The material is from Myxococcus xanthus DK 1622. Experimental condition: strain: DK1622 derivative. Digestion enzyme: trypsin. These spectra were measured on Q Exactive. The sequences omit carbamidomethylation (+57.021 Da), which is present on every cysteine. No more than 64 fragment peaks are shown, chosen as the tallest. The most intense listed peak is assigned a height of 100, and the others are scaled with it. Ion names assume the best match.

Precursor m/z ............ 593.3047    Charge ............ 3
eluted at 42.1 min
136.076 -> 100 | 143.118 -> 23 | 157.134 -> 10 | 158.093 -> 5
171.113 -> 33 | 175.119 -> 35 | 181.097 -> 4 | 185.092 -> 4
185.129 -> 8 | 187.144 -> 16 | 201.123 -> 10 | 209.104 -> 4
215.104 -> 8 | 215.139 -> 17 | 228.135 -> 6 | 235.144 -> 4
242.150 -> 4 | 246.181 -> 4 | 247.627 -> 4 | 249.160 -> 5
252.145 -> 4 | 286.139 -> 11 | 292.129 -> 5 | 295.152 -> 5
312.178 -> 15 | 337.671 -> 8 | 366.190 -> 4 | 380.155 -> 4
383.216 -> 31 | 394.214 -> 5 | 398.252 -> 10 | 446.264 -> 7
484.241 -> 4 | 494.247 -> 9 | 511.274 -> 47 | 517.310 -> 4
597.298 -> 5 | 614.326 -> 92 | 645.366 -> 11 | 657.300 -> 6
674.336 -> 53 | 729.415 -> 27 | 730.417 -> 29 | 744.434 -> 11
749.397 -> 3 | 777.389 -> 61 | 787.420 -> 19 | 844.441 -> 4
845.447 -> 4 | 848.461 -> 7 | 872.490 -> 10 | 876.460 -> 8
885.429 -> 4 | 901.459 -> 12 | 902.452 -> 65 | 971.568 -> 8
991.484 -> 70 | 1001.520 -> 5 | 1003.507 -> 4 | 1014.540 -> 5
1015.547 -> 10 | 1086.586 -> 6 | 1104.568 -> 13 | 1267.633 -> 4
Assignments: y1 +R = 175.119, y2 +H = 312.178, y3 +A = 383.216, y4 +Q = 511.274, y5 +Y = 674.336, y5++ = 337.671, y6 +L = 787.420, y6++ = 394.214, y7 +D = 902.452, y8 +V = 1001.520, b3 +RLQ = 398.252, b5 +TD = 614.326, b6 +Y = 777.389, b7 +V = 876.460, b8 +D = 991.484, b9 +L = 1104.568, b10 +Y = 1267.633, y1-NH3 = 158.093, y2-NH3 = 295.152, y3-NH3 = 366.190, y4-NH3 = 494.247, y4-NH3++ = 247.627, y7-NH3 = 885.429, b5-NH3 = 597.298, a6 = 749.397, a7 = 848.461, int. AH = 209.104, int. VD = 215.104, int. LQ = 242.150, int. YQ = 292.129, Y immonium = 136.076
Shortlist:
- RLQTDYVDLYQAHR [confident, 99%]
Mods: none | Molecular formula: C78H120N24O24 | Theoretical neutral mass: 1776.8907 Da | Explained intensity: 69% | Cleavages seen: 10 of 13 | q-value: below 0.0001 | Protein match: Oxidoreductase, aldo/keto reductase family (MXAN_6482, Q1CYB9) | Residues: 109-122 | Protein's organism: Myxococcus xanthus
Probable co-eluting peptide: VALGDPSVAEVK (2+), giving b2 = 171.113, y2 = 246.181, y4 = 446.264, y7 = 729.415, y8 = 844.441, y9 = 901.459